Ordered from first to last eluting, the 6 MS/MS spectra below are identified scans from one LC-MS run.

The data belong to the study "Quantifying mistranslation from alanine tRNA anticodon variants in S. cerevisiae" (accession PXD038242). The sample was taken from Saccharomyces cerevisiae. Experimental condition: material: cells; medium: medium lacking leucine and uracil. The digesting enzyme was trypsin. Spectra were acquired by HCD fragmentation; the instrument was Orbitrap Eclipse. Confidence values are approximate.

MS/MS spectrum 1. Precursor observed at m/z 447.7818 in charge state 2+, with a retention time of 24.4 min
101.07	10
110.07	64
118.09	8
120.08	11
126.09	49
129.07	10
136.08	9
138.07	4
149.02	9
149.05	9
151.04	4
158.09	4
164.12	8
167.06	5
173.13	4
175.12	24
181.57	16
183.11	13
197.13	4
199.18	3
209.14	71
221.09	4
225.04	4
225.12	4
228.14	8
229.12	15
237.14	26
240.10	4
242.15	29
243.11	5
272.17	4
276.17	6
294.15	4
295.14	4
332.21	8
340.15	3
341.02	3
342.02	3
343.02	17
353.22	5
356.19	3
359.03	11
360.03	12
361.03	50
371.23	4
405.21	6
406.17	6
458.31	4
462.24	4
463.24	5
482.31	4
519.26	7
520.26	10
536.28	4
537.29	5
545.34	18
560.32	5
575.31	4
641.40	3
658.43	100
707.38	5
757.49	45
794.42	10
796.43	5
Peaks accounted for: 175.12 -> y1 +R | 458.31 -> y3 +K(+42.01)L | 545.34 -> y4 +S | 658.43 -> y5 +L | 757.49 -> y6 +V | 237.14 -> b2 +HV | 158.09 -> y1-NH3 | 641.40 -> y5-NH3 | 332.21 -> b3-H2O | 209.14 -> a2 | 353.22 -> int(LSK(+42.01)-H2O) | 371.23 -> int(LSK(+42.01)) | 110.07 -> H immonium | 126.09 -> K(ac)-NH3 immonium
Possible identities:
- HVLSK(+42.01)LR, 99%
Elemental formula: C40H71N13O10
Precursor mass error: +4.9 ppm
Protein match: tRNA (carboxymethyluridine(34)-5-O)-methyltransferase (TRM9, P49957)
Location: 129-135
Order not shown by the fragments: K5-L6

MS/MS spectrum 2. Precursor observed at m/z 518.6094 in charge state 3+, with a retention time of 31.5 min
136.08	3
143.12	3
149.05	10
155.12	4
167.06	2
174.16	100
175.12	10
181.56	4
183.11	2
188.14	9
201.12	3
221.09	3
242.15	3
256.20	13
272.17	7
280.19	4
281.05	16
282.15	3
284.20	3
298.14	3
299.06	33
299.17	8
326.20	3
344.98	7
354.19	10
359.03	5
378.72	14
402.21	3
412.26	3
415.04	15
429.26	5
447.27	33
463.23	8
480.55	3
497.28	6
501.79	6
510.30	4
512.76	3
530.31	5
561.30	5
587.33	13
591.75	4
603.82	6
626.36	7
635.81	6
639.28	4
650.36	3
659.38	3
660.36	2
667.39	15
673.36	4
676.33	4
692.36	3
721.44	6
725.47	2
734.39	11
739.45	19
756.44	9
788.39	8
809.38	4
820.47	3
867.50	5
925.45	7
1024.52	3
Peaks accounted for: 175.12 -> y1 +R | 673.36 -> y6 | 788.39 -> y7 +D | 925.45 -> y8 +H | 463.23 -> y8^2 | 1024.52 -> y9 +V | 512.76 -> y9^2 | 635.81 -> y11^2 +M(+15.99)V | 692.36 -> y12^2 +L | 284.20 -> b2 +K(+42.01)L | 530.31 -> b4 +M(+15.99)V | 603.82 -> y11-CH4SO^2 | 660.36 -> y12-CH4SO^2 | 143.12 -> a1 | 256.20 -> a2
Possible identities:
- K(+42.01)LM(+15.99)VVHDENGVVR, 90%
Elemental formula: C66H112N20O21S
Precursor mass error: +2.1 ppm
Protein match: Iron transporter SMF3 (SMF3, Q12078)
Location: 400-412
Order not shown by the fragments: M3-V4, E8-V12

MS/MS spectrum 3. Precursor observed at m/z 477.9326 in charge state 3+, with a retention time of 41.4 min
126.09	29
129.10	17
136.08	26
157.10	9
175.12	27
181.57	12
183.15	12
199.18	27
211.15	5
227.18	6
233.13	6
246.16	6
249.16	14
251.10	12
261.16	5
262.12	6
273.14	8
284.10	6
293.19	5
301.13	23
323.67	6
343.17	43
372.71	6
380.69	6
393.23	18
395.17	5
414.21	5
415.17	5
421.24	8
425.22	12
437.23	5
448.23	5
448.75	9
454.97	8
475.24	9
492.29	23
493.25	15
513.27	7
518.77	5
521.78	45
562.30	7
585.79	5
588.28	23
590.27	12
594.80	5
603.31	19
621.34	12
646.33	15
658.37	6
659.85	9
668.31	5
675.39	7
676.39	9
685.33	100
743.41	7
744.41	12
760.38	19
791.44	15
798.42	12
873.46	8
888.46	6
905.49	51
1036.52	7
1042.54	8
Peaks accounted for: 175.12 -> y1 +R | 246.16 -> y2 +A | 393.23 -> y3 +F | 492.29 -> y4 +V | 621.34 -> y5 +E | 791.44 -> y6 +K(+42.01) | 905.49 -> y7 +N | 1042.54 -> y8 +H | 521.78 -> y8^2 | 603.31 -> y9^2 +Y | 659.85 -> y10^2 +L | 227.18 -> b2 +LL | 888.46 -> y7-NH3 | 513.27 -> y8-NH3^2 | 594.80 -> y9-NH3^2 | 199.18 -> a2 | 414.21 -> int(LYH) | 415.17 -> int(YHN) | 126.09 -> K(ac)-NH3 immonium | 136.08 -> Y immonium
Possible identities:
- LLYHNK(+42.01)EVFAR, 99%
Elemental formula: C67H102N18O17
Precursor mass error: +6.2 ppm
Protein match: Midasin (MDN1, Q12019)
Location: 142-152
Order not shown by the fragments: none

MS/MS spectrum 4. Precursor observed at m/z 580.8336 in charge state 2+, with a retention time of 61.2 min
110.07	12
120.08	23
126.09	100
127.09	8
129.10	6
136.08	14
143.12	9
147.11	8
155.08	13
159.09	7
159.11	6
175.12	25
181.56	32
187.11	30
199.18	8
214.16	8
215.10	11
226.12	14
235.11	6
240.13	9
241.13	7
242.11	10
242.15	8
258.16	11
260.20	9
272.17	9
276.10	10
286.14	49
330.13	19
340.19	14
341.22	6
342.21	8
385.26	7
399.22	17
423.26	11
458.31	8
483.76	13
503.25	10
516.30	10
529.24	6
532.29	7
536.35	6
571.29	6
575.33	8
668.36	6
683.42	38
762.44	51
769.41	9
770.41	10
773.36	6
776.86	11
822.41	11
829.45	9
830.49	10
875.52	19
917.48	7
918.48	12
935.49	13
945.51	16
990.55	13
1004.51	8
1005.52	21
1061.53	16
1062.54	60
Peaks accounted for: 147.11 -> y1 +K | 260.20 -> y2 +L | 423.26 -> y3 +Y | 536.35 -> y4 +L | 762.44 -> y6 +PE | 875.52 -> y7 +L | 990.55 -> y8 +D | 286.14 -> b2 +K(+42.01)D | 399.22 -> b3 +L | 129.10 -> y1-H2O | 143.12 -> a1 | 340.19 -> int(LPE) | 503.25 -> int(PELY) | 126.09 -> K(ac)-NH3 immonium | 136.08 -> Y immonium
Possible identities:
- K(+42.01)DLPELYLK, 99%
Elemental formula: C55H89N11O16
Precursor mass error: +3.2 ppm
Protein match: U3 small nucleolar RNA-associated protein 6 (UTP6, Q02354)
Location: 353-361
Order not shown by the fragments: P4-E5

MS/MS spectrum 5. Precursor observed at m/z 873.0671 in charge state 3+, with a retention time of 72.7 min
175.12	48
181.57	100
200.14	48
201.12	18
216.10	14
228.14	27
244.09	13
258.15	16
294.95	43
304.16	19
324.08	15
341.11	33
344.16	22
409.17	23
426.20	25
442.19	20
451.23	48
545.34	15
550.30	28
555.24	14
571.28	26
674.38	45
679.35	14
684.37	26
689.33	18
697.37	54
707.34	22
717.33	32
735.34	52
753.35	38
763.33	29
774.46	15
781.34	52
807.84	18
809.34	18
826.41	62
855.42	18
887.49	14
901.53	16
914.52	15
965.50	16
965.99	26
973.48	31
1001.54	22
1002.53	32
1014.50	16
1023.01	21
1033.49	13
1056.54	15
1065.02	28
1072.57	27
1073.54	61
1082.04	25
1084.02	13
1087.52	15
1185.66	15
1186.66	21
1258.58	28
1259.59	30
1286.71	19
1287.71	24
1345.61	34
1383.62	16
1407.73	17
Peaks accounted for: 175.12 -> y1 +R | 304.16 -> y2 +E | 451.23 -> y3 +F | 550.30 -> y4 +V | 697.37 -> y5 +F | 826.41 -> y6 +E | 973.48 -> y7 +F | 1087.52 -> y8 +N | 1258.58 -> y10 +GN | 1345.61 -> y11 +S | 228.14 -> b2 +NL | 571.28 -> b5 +SQQ | 684.37 -> b6 +I | 679.35 -> y5-H2O | 426.20 -> b4-NH3 | 200.14 -> a2 | 344.16 -> int(SQQ) | 1259.59 -> y10 iso1
Possible identities:
- NLSQQISEENESGNNFEFVFER, 99%
Elemental formula: C112H165N31O42
Precursor mass error: +2.5 ppm
Protein match: Nuclear cap-binding protein complex subunit 1 (STO1, P34160)
Location: 743-764
Order not shown by the fragments: N1-L2, S3-Q5, S7-E11, G13-N14

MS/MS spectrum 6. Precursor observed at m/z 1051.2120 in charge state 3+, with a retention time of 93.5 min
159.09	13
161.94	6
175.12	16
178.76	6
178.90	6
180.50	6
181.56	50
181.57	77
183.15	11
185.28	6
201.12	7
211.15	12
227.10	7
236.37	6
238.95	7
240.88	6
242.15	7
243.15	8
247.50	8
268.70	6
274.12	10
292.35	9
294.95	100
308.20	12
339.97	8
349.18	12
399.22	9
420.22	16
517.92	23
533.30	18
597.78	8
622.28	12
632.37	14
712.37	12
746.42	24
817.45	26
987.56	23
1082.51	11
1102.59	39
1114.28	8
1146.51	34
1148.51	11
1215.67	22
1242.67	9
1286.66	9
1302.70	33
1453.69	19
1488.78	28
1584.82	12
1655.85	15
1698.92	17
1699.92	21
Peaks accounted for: 175.12 -> y1 +R | 349.18 -> y3 +SS | 420.22 -> y4 +A | 533.30 -> y5 +L | 632.37 -> y6 +V | 746.42 -> y7 +N | 817.45 -> y8 +A | 987.56 -> y9 +K(+42.01) | 1102.59 -> y10 +D | 1215.67 -> y11 +L | 1302.70 -> y12 +S | 1488.78 -> y13 +W | 1698.92 -> y15 +PI | 274.12 -> b3 +MAA | 1146.51 -> b10 | 622.28 -> b11^2 +P | 1453.69 -> b13 +PL | 1082.51 -> b10-CH4SO | 183.15 -> int(PL-CO) | 201.12 -> int(SL) | 211.15 -> int(PL) | 227.10 -> int(EP) | 242.15 -> int(LQ) | 308.20 -> int(PPL) | 399.22 -> int(LDK(+42.01)) | 712.37 -> int(PIWSLD) | 159.09 -> W immonium | 1699.92 -> y15 iso1
Possible identities:
- MAAFM(+15.99)ALQHEPPLPIWSLDK(+42.01)ANVLASSR, 98%
Elemental formula: C142H223N37O40S2
Precursor mass error: +4.7 ppm
Protein match: 3-isopropylmalate dehydrogenase (LEU2, P04173)
Location: 173-200
Order not shown by the fragments: M1-A3, F4-E10, P12-L13, P14-I15